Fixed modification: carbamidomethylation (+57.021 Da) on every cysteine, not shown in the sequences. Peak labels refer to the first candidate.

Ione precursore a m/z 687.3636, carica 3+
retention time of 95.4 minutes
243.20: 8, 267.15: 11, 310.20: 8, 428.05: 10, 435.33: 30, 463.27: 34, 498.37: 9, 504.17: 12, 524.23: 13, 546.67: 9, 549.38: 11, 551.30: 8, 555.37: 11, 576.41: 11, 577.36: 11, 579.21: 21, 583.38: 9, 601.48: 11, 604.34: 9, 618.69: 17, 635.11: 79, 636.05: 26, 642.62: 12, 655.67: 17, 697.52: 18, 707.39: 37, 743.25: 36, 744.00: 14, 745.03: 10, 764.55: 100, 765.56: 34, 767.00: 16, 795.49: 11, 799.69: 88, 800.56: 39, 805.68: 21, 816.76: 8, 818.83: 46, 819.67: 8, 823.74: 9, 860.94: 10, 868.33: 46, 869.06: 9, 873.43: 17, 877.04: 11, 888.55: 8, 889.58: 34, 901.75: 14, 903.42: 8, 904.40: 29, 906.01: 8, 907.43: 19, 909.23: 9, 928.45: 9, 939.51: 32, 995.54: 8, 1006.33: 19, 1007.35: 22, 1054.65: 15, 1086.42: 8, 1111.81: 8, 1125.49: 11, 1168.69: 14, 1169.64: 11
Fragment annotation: y2+ +YK at 310.20; y6+ at 764.55; y9++ +GGK at 504.17; y13++ at 743.25; y14++ +L at 799.69; y15++ +H at 868.33; y16++ +A at 903.42; y17+++ +P at 635.11; b4+ at 463.27; b5+ +L at 576.41; b6+ +M at 707.39; b8+ +SL at 907.43; b9+ +F at 1054.65; b11+ +GG at 1168.69; b13++ +KP at 697.52; b8-H2O+ at 889.58; y6+ 13C at 765.56; b11+ 13C at 1169.64
Leading candidate: (fo)-EPAHLMSLFGGKPMIIYK
Confidence: 80%

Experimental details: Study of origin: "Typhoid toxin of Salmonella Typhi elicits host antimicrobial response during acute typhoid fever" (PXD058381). The sample was sourced from Homo sapiens. Sample details: material: blood plasma, immunodepleted of 14 abundant proteins. Digestion protease: trypsin. The instrument was LTQ Orbitrap Elite, and the fragmentation method was CID. Fragments were measured at unit resolution, so match them within 0.5 m/z.